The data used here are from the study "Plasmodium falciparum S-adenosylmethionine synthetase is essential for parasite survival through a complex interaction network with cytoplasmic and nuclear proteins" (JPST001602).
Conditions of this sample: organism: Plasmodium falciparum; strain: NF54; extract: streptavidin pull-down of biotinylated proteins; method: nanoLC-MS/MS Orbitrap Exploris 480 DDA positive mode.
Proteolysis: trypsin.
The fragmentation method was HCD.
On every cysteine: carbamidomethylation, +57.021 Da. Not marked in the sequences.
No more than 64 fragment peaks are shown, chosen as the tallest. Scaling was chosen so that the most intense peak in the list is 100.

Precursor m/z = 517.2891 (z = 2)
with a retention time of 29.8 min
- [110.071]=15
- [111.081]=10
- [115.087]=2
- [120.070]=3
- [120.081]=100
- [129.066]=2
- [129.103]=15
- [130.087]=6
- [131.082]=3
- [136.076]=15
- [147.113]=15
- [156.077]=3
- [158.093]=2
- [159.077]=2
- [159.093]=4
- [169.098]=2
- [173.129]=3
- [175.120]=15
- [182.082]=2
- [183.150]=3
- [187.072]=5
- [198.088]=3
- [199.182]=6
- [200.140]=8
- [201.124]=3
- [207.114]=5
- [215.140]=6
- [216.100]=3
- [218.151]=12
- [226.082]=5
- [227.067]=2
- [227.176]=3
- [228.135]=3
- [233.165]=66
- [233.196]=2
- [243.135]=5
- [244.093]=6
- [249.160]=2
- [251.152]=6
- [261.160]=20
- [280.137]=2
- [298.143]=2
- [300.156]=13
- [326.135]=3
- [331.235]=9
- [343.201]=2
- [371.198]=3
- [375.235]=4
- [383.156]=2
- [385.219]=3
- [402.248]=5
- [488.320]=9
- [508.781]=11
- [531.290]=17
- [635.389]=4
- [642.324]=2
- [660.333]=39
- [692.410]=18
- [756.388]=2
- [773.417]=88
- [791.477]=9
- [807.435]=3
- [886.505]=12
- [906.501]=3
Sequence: FLLEENIR (confidence 0.99)
Modified residues: none
Calculated mass: 1032.5604 Da
Error: +3.1 ppm
Explained intensity: 65%
Neutral mass: 1032.564 Da
Residues the ladder does not order: N6-I7
Explained peaks: {"120.081": "immonium F", "158.093": "y1-NH3", "175.120": "y1", "199.182": "internal LL-CO", "200.140": "internal NI-CO", "215.140": "internal LE-CO", "216.100": "internal EN-CO", "226.082": "internal EN-H2O", "227.176": "internal LL", "228.135": "internal NI", "233.165": "a2", "243.135": "internal LE", "244.093": "internal EN", "261.160": "b2", "385.219": "y3-NH3", "402.248": "y3", "508.781": "parent-NH3++", "531.290": "y4", "642.324": "y5-H2O", "660.333": "y5", "756.388": "y6-NH3", "773.417": "y6", "886.505": "y7"}